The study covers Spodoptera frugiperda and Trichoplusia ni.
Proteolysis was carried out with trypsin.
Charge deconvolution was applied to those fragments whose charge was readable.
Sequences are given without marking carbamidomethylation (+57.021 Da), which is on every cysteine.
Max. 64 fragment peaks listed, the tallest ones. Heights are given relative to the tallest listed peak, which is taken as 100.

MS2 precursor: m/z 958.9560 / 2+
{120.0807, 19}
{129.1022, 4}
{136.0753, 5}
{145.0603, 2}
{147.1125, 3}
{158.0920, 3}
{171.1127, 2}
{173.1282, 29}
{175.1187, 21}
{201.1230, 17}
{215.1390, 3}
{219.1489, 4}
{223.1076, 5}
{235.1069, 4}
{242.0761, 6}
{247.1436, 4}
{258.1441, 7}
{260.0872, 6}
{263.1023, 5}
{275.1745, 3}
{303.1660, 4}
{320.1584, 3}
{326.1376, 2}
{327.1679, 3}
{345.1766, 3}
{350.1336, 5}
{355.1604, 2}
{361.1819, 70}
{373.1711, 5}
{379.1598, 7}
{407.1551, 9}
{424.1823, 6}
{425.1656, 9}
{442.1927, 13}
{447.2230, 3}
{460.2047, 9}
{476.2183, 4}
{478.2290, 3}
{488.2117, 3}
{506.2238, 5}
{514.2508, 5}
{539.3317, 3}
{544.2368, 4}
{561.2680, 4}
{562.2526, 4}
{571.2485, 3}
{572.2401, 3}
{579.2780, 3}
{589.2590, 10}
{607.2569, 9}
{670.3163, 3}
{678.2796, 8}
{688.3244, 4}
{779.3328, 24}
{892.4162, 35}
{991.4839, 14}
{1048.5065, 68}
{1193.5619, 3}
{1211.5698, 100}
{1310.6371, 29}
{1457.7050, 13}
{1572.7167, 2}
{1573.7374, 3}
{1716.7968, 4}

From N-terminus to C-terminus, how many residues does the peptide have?
It has 18 residues.

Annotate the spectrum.
| m/z | ion |
|---|---|
| 175.1187 | y1+ +R |
| 361.1819 | y3+ +GE |
| 678.2796 | y6+ +AMD |
| 779.3328 | y7+ +T |
| 892.4162 | y8+ +I |
| 991.4839 | y9+ +V |
| 1048.5065 | y10+ +G |
| 1211.5698 | y11+ +Y |
| 1457.7050 | y13+ +FV |
| 1716.7968 | y16+ +GSD |
| 201.1230 | b2+ +SL |
| 258.1441 | b3+ +G |
| 345.1766 | b4+ +S |
| 460.2047 | b5+ +D |
| 158.0920 | y1-NH3+ |
| 1193.5619 | y11-H2O+ |
| 327.1679 | b4-H2O+ |
| 442.1927 | b5-H2O+ |
| 589.2590 | b6-H2O+ |
| 688.3244 | b7-H2O+ |
| 173.1282 | a2+ |
| 145.0603 | GS internal |
| 171.1127 | LG internal |
| 215.1390 | IT internal |
| 219.1489 | FV-CO internal |
| 235.1069 | DF-CO internal |
| 242.0761 | GSD-H2O internal |
| 247.1436 | FV internal |
| 260.0872 | GSD internal |
| 263.1023 | DF internal |
| 320.1584 | VYG internal |
| 350.1336 | SDF internal |
| 373.1711 | LGSD internal |
| 407.1551 | GSDF internal |
| 120.0807 | imm(F) |
| 136.0753 | imm(Y) |

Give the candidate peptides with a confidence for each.
SLGSDFVYGVITAMDGER 0.99

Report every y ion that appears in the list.
y1, y3, y6, y7, y8, y9, y10, y11, y13 and y16.

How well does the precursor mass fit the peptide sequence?
The calculated m/z comes out at 958.9566, for an error of -0.6 ppm.

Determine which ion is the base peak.
The peak at m/z 1211.5698 is y11+: the last 11 residues (YGVITAMDGER), charge 1+.

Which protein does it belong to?
MMS19 nucleotide excision repair protein (LOC118276051, A0A9R0DEC5, Spodoptera frugiperda), residues 161 to 178; it is shared, with other genes numbering 2.